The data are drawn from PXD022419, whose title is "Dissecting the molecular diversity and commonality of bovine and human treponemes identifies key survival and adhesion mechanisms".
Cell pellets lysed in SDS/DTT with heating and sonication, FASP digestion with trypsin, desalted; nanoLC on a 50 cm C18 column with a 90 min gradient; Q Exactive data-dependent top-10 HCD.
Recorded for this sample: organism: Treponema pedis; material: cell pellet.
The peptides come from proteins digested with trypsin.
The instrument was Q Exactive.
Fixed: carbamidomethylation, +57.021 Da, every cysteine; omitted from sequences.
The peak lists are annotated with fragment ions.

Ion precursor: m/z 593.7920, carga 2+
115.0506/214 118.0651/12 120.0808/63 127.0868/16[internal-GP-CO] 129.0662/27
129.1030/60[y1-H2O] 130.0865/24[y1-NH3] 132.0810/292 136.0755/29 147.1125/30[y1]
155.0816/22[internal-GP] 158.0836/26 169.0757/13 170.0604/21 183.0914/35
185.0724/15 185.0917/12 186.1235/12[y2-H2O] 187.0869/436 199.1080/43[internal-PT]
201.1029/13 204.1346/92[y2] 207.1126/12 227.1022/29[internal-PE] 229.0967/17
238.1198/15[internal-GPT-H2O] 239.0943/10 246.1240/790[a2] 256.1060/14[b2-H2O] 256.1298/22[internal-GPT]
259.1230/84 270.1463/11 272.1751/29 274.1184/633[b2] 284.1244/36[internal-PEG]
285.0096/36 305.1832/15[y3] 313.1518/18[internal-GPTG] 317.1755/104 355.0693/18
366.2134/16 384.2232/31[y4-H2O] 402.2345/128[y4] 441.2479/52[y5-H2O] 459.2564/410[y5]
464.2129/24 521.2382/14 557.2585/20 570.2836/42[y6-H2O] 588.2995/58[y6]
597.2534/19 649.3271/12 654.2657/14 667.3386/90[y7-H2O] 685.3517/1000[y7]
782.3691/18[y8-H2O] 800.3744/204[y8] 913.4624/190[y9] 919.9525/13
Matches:
- SWIDPEGPTGK | almost certain, 99%
PTMs: none
Calculated monoisotopic mass: 1185.5666 Da
Bonds covered: 9 of 10
From protein: Oligopeptidase F (pepF, S5ZZB5)
Protein positions: 131-141
Precursor neutral mass: 1185.569 Da